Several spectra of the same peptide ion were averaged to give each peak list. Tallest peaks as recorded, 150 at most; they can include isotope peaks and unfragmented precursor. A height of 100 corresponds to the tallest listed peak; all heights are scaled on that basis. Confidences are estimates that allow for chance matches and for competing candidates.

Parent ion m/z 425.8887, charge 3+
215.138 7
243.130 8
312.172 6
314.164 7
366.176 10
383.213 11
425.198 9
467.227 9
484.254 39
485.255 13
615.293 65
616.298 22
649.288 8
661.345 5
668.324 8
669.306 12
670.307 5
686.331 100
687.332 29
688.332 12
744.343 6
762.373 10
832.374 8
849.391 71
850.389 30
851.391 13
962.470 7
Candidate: LEALYAMTAHR (99%)
PTMs: none
Formula: C56H90N16O16S
Intensity explained: 91%
Protein's organism: Zea mays
Stretches of unproven order: L1-E2, H10-R11
Peaks accounted for: 312.172 (y2), 383.213 (y3), 484.254 (y4), 615.293 (y5), 686.331 (y6), 849.391 (y7), 962.470 (y8), 243.130 (b2), 314.164 (b3), 661.345 (b6), 467.227 (y4-NH3), 668.324 (y6-H2O), 669.306 (y6-NH3), 215.138 (a2), 485.255 (y4 M+1), 616.298 (y5 M+1), 670.307 (y6-NH3 M+1), 687.332 (y6 M+1), 688.332 (y6 M+2), 850.389 (y7 M+1), 851.391 (y7 M+2)

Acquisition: Sampled organism(s): Zea mays. Fragmented by CID.